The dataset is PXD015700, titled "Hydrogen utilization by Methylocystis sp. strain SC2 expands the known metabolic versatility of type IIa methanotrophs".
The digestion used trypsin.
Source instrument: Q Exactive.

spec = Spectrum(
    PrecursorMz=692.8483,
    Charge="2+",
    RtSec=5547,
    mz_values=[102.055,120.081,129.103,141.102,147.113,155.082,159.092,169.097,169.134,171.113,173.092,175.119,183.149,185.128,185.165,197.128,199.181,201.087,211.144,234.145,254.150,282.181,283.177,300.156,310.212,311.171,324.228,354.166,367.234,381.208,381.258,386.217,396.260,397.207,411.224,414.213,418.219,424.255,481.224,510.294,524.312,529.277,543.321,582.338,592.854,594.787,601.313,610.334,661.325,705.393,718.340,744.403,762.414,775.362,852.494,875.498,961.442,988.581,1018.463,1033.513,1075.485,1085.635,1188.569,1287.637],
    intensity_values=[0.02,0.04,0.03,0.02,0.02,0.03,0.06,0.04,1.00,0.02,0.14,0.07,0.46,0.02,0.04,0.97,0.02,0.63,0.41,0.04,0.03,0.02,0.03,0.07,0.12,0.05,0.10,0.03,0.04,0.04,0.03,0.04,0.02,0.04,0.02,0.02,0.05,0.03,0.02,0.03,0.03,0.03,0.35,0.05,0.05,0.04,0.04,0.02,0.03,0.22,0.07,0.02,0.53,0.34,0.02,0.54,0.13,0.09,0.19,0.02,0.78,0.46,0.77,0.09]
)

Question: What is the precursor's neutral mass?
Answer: M = (m/z − 1.00728) × 2 = 1383.682 Da.

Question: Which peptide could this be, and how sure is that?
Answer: PVIGGWGGGWGWR, very high

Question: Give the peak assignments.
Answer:
a2 169.134
b2 197.128
y10 1075.485
y11 1188.569
y7 775.362
y9 1018.463
y8 961.442
b3 310.212
y12 1287.637
y6 718.340
y1 175.119
immonium W 159.092
a6 582.338
y3 418.219
b4 367.234
y11++ 594.787
y5 661.325
b5 424.255
b6 610.334
int. IG 171.113
a5 396.260
int. IGGW 414.213
y8++ 481.224

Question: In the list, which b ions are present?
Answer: b2, b3, b4, b5 and b6.

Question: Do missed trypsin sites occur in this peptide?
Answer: None present.

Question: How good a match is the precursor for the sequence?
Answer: theoretical_mz=692.8491; error=-1.1 ppm.